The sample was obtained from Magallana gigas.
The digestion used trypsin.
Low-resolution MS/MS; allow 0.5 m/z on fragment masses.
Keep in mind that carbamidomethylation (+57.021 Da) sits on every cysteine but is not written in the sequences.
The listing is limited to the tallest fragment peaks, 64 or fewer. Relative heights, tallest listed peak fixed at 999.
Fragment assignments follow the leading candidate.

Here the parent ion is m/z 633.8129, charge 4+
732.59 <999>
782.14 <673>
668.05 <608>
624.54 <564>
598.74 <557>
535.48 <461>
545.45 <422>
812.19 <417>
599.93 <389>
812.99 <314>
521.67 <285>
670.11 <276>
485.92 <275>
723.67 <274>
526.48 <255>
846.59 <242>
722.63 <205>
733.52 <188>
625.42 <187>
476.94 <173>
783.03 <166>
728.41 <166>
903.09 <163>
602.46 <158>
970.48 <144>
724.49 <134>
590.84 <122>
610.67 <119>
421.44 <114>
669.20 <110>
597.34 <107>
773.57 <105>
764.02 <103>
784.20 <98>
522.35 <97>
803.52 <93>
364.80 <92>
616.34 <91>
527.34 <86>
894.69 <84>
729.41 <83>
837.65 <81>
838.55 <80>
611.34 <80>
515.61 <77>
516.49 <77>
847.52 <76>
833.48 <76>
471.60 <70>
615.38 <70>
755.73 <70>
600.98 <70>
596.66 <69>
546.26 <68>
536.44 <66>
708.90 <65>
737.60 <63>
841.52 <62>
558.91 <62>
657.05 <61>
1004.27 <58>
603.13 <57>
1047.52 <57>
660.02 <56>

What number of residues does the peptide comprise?
The peptide is 22 residues long.

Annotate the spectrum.
ion	m/z
y5	597.34
y10 2+	545.45
y11 2+ +M	610.67
y12 2+ +N	668.05
y13 2+ +E	732.59
y14 2+ +V	782.14
y20 3+	764.02
b6	728.41
b6 2+	364.80
b7 +L	841.52
b7 2+	421.44
b8 +E	970.48
b8 2+	485.92
b9 2+ +V	535.48
b11 2+ +EN	657.05
b12 2+ +M	722.63
b18 2+	1004.27
y4 or b9-H2O 2+	526.48
b6 isotope	729.41

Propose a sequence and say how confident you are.
1. SRNQLELEVENMGAHLNAYTSR - 99%

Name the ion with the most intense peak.
m/z: 732.59 | Ion: y13 2+ | Description: the last 13 residues (ENMGAHLNAYTSR), charge 2+

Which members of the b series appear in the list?
b6, b7, b8, b9, b11, b12 and b18.

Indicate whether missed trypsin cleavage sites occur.
1 skipped, after R2.

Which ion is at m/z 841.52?
m/z 841.52, ion b7, the first 7 residues (SRNQLEL), charge 1+.